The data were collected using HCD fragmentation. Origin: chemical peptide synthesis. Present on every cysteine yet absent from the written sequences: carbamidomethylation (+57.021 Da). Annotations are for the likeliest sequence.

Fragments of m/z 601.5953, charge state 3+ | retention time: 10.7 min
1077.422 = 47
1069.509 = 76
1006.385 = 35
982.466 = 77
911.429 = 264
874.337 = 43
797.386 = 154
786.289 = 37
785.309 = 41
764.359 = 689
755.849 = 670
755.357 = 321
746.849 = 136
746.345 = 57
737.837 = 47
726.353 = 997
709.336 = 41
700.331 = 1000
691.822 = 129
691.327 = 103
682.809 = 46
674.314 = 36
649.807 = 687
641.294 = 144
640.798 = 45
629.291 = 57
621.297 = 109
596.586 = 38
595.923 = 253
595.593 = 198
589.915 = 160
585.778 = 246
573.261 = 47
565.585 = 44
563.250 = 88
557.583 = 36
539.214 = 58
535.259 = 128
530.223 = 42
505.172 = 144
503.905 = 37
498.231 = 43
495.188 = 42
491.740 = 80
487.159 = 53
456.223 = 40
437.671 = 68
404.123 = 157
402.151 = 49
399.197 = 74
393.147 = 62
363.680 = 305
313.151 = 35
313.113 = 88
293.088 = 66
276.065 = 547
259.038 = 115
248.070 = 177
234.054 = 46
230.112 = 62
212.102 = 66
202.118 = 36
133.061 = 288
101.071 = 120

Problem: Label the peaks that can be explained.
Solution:
ion	m/z
immonium Q	101.071
int QT-CO	202.118
int PN	212.102
int QT	230.112
a2+	248.070
b2+	276.065
y7++	363.680
y8++	399.197
b3+	404.123
y9++	456.223
b4-H2O+	487.159
y10++	491.740
y5-NH3+	498.231
b4+	505.172
y11++	535.259
y17+++	563.250
y12++	585.778
precursor-H2O+++	595.593
precursor-NH3+++	595.923
y13++	621.297
y6+	629.291
y14-H2O++	640.798
y14-NH3++	641.294
y14++	649.807
y15-H2O++	691.327
y15-NH3++	691.822
y15++	700.331
y7-NH3+	709.336
y7+	726.353
y16-H2O++	755.357
y16-NH3++	755.849
y16++	764.359
y8+	797.386
b9-H2O+	874.337
y9+	911.429
y10+	982.466
b10+	1006.385
y11+	1069.509
b11+	1077.422

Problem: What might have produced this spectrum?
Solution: DCQTGATSANAPNSGSHK
Estimated confidence: 0.99
Could also be: none in contention